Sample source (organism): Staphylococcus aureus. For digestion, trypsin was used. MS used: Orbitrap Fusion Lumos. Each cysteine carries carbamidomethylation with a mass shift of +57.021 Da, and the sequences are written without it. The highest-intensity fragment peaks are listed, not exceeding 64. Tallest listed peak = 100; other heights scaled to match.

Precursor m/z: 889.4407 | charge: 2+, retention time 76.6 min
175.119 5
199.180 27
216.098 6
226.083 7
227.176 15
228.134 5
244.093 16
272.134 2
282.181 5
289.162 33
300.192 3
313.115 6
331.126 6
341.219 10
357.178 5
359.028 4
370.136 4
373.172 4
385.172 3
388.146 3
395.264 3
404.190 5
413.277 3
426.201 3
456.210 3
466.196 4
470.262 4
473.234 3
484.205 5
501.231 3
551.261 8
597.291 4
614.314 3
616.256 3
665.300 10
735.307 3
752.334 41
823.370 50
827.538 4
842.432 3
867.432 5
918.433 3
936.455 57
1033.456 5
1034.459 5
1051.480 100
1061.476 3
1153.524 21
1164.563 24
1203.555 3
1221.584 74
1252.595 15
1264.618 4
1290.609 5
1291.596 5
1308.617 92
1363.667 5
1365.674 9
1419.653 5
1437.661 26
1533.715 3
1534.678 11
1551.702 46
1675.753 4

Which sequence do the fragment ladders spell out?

The precursor at m/z 889.4407 with charge 2+ has a neutral mass of 1776.867 Da.

y ions read from the C-terminal end; the starting point is water plus a proton (19.018):
y1 175.119: +156.101 = R
y2 289.162: +114.043 = N
y3 404.190: +115.028 = D
y4 551.261: +147.071 = F
y5 665.300: +114.039 = N
y6 752.334: +87.034 = S
y7 823.370: +71.036 = A
y8 936.455: +113.085 = L/I
y9 1051.480: +115.025 = D
y10 1164.563: +113.083 = L/I
y11 1221.584: +57.021 = G
y12 1308.617: +87.033 = S
y13 1437.661: +129.044 = E
y14 1551.702: +114.041 = N
Remainder from the last y ion to MH+: 226.17 = possibly L/I + L/I

The b ladder begins at 1.007 (a proton) and is read from the N-terminus:
b2 227.176: +226.169 = possibly L/I + L/I
b3 341.219: +114.043 = N
b4 470.262: +129.043 = E
b6 614.314: +144.052 = a gap that fits G + S (order open)
b8 842.432: +228.118 = a gap that fits D + L/I, or E + V (order open)

Reading, N- to C-terminus: {226.169}NESGLDLASNFDNR (unresolved stretches are given as masses). Any L could be I.

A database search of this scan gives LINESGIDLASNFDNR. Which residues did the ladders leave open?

226.169 Da is LI, whose residues add up to 226.168.
Peptide mass: 1776.864 Da (calculated).

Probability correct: 99%
Interpreted peaks: y9 1051.48, y12 1308.62, y11 1221.58, y8 936.46, y7 823.37, y14 1551.70, y6 752.33, y2 289.16, a2 199.18, y13 1437.66, y10 1164.56, int(NE) 244.09, b2 227.18, y14-NH3 1534.68, y5 665.30, b3 341.22, y4 551.26, int(NE-H2O) 226.08, int(NE-CO) 216.10, int(NES) 331.13, int(NES-H2O) 313.12, y9-NH3 1034.46, y1 175.12, y12-NH3 1291.60, y13-H2O 1419.65, int(INE) 357.18, y12-H2O 1290.61, y3 404.19, int(IN) 228.13, int(SGID) 373.17, b4 470.26, b6-NH3 597.29, int(NESG) 388.15, b6 614.31, b8 842.43, y6-NH3 735.31, y2-NH3 272.13